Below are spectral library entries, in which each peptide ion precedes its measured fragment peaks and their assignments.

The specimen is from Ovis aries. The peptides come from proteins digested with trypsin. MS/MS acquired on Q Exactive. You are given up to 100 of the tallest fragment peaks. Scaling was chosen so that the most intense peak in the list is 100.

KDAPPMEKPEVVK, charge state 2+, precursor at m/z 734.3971
102.055 12 immonium E
107.196 5
110.072 31
119.006 5
126.055 11
127.087 5
129.066 6
129.103 100 y1-H2O
130.087 7 y1-NH3
136.076 22
138.055 11
141.103 10
147.113 54 y1
148.727 5
158.092 10
169.097 8
173.129 10
175.119 58
187.144 25
200.139 7
201.123 24
216.097 9
226.119 8 b2-H2O
226.155 11
234.143 6
244.132 8 b2
246.182 13 y2
248.161 12
254.150 13
258.146 12
260.196 7
269.680 6
272.170 26
274.187 24
292.045 6
299.415 6
315.167 25 b3
337.599 7
347.227 9
351.202 8
356.194 12
369.140 9
369.213 39
387.225 12
400.255 52
401.222 8
402.285 14
405.211 13
434.261 12
454.729 11
476.250 30
503.258 8
513.951 8
528.792 13 y9++
558.287 73
571.348 18 y5
583.296 12 int. PPMEK
653.728 9
709.382 36
716.323 14
736.365 17
766.387 11
1056.571 60 y9
1153.619 89 y10
Confidence: near certain, 99%

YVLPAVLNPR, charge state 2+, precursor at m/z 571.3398
84.045 4
84.081 14
86.097 70 immonium L/I
87.056 3 immonium N
101.071 2
102.055 7
104.053 4
110.072 15
118.086 8
120.081 100
124.087 5
129.103 19
130.086 9
132.102 2
136.076 37 immonium Y
141.102 5
147.113 13
157.097 5
159.092 7
169.097 7
171.113 2
173.129 15
175.119 9 y1
177.102 2
183.113 5
183.150 6
191.117 2
199.107 8
199.181 9
201.123 7
213.069 7
227.103 12
227.175 5
228.135 9
229.118 5
235.108 11
235.144 32 a2
240.097 2
241.064 12
244.166 5
255.145 5 y2-NH3
260.196 8
263.104 8
263.139 20 b2
268.165 2 int. PAV
270.181 6
272.171 4 y2
301.129 2
305.130 2
309.158 2
322.186 5
326.172 3
336.129 2
342.114 3
344.146 1
344.183 8
359.120 2
370.108 14
395.138 2
428.211 1
433.187 9
433.216 2
441.148 2
451.230 2
458.243 1
459.260 3
467.170 3
485.179 1
495.284 2
499.299 6 y4
506.184 2
520.347 3
548.281 4
555.312 2
556.310 6
584.249 2
598.368 11 y5
613.333 6
619.300 2
633.371 4
635.373 2
661.362 3
667.282 7
669.405 18 y6
685.300 6
747.431 2
752.383 2
760.395 6
761.421 3
764.426 2
766.320 2
766.458 65 y7
780.369 3
799.408 9
867.439 2
879.551 5
880.539 2
903.081 2
996.078 2
1103.107 2
Confidence: near certain, 99%